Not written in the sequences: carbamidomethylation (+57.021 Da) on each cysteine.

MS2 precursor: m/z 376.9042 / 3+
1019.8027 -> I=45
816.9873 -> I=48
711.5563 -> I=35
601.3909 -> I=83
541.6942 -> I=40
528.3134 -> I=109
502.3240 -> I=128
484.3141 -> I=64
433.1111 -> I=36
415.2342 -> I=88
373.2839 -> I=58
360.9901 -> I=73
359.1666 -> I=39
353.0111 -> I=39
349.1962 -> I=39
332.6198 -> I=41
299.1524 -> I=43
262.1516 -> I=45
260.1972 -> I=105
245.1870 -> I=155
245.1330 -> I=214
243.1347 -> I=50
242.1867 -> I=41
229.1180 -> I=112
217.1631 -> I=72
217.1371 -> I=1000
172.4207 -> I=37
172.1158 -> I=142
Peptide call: KQSALVELLK (prob. 99%)
Formula: C51H93N13O15 | Calculated mass: 1127.6914 Da | Explained intensity: 23% | Bond coverage: 5 of 9 | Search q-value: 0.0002 | Neutral mass: 1127.691 Da | Residues the ladder does not order: K1-A4, L9-K10
Ions assigned: 242.1867 = y(2)-H2O, 260.1972 = y(2), 373.2839 = y(3), 415.2342 = b(4), 484.3141 = y(4)-H2O, 502.3240 = y(4), 528.3134 = b(5), 601.3909 = y(5)

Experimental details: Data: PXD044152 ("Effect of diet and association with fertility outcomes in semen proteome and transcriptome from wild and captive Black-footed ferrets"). The sample was prepared from Mustela nigripes. Experimental condition: material: semen (pooled by diet group); method: C18 nanoLC 60 min, Orbitrap Exploris 480, data-dependent acquisition. Digested with trypsin.